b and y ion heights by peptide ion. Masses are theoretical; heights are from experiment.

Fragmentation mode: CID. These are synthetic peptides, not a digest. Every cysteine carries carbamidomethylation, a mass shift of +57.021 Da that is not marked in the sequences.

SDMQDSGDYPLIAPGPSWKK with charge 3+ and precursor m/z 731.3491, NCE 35
865.941,999 = y16^2
664.224,827 = b6
929.970,508 = y17^2
808.428,496 = y15^2
764.912,318 = y14^2
995.491,228 = y18^2
678.887,119 = y12^2
435.745,90 = y8^2
799.446,81 = y7
577.192,74 = b5
983.567,67 = y9
400.227,49 = y7^2
334.107,47 = b3
462.165,47 = b4
870.483,43 = y8
597.356,42 = y11^2
548.829,27 = y10^2
702.393,23 = y6
999.336,21 = b9
1322.557,18 = b12
1209.473,17 = b11
645.372,16 = y5
836.273,15 = b8
1053.004,13 = y19^2
1023.467,6 = b19^2
1096.651,5 = y10
736.401,5 = y13^2
461.287,5 = y3
1193.704,4 = y11
323.190,2 = y5^2
1731.753,1 = b17
275.208,1 = y2
1356.767,1 = y12
231.147,1 = y3^2

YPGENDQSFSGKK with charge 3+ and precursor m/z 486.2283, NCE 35
647.307,999 = y12^2
598.781,772 = y11^2
419.261,153 = y4
653.362,128 = y6
676.257,119 = b6
391.214,109 = y7^2
566.330,107 = y5
261.123,72 = b2
505.749,69 = y9^2
570.270,58 = y10^2
804.316,51 = b7
327.184,44 = y6^2
891.348,38 = b8
147.113,34 = y1
332.229,32 = y3
447.187,32 = b4
283.668,30 = y5^2
561.230,29 = b5
781.420,28 = y7
448.727,27 = y8^2
318.145,14 = b3
655.786,10 = b12^2
275.208,7 = y2
1038.416,6 = b9
210.134,5 = y4^2
1182.470,5 = b11
896.447,3 = y8
1125.448,3 = b10
1010.490,2 = y9
1139.533,1 = y10

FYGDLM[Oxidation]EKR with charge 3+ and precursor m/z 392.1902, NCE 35
432.716,999 = y7^2
514.247,281 = y8^2
346.692,103 = y5^2
311.139,90 = b2
303.214,17 = y2
483.187,15 = b4
404.205,8 = y6^2
175.119,3 = y1
368.160,3 = b3
290.150,2 = y4^2
579.292,2 = y4
692.376,1 = y5
152.111,1 = y2^2
872.349,1 = b7
596.271,1 = b5
216.632,1 = y3^2
743.307,1 = b6

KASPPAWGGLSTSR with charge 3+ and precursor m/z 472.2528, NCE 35
483.264,999 = b10^2
450.231,991 = y4
398.211,606 = b8^2
526.780,464 = b11^2
620.336,371 = y6
363.199,365 = y3
369.700,275 = b7^2
677.358,270 = y7
552.314,262 = b6
432.222,241 = y8^2
339.182,235 = y7^2
577.304,176 = b12^2
738.393,173 = b7
563.315,131 = y5
262.151,117 = y2
795.415,94 = b8
852.436,81 = b9
282.161,81 = y5^2
287.171,71 = b3
564.793,70 = y11^2
608.309,69 = y12^2
310.672,64 = y6^2
384.224,52 = b4
643.828,41 = y13^2
200.139,36 = b2
175.119,33 = y1
516.267,29 = y10^2
225.619,17 = y4^2
241.142,15 = b5^2
863.437,13 = y8
965.520,13 = b10
276.661,12 = b6^2
481.277,7 = b5
934.474,3 = y9
182.103,2 = y3^2
144.089,1 = b3^2
192.616,1 = b4^2
1052.552,1 = b11
1031.527,1 = y10

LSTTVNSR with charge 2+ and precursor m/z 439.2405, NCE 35
677.358,999 = y6
376.194,411 = y3
201.123,397 = b2
576.310,364 = y5
475.262,341 = y4
339.182,332 = y6^2
764.390,179 = y7
502.287,146 = b5
403.219,132 = b4
175.119,83 = y1
703.362,75 = b7
262.151,59 = y2
616.330,45 = b6
302.171,30 = b3
238.135,16 = y4^2

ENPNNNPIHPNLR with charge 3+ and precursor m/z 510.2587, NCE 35
499.299,999 = y4
423.751,754 = y7^2
643.342,552 = y11^2
480.772,401 = y8^2
537.794,79 = y9^2
318.682,64 = y5^2
244.093,62 = b2
594.815,54 = y10^2
636.358,29 = y5
621.286,21 = b11^2
375.224,11 = y6^2
175.119,8 = y1
677.829,7 = b12^2
564.265,7 = b10^2
683.274,7 = b6
569.231,7 = b5
402.246,6 = y3
250.153,5 = y4^2
846.494,5 = y7
341.146,5 = b3
700.363,4 = y12^2
749.442,4 = y6
893.411,3 = b8
288.203,3 = y2
455.188,3 = b4
515.739,3 = b9^2
780.327,1 = b7
960.537,1 = y8
1074.580,1 = y9
1030.470,1 = b9
144.605,1 = y2^2

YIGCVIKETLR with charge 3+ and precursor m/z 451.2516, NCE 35
594.842,999 = y10^2
277.155,652 = b2
518.293,53 = y4
429.774,51 = y7^2
323.698,47 = y5^2
538.300,44 = y9^2
509.789,42 = y8^2
646.388,29 = y5
389.251,29 = y3
706.359,25 = b6
759.472,23 = y6
380.240,18 = y6^2
175.119,17 = y1
288.203,16 = y2
593.275,14 = b5
482.252,10 = b8^2
858.541,9 = y7
417.731,7 = b7^2
334.176,7 = b3
532.776,7 = b9^2
494.207,5 = b4
834.454,3 = b7
195.129,2 = y3^2
259.650,1 = y4^2
144.605,1 = y2^2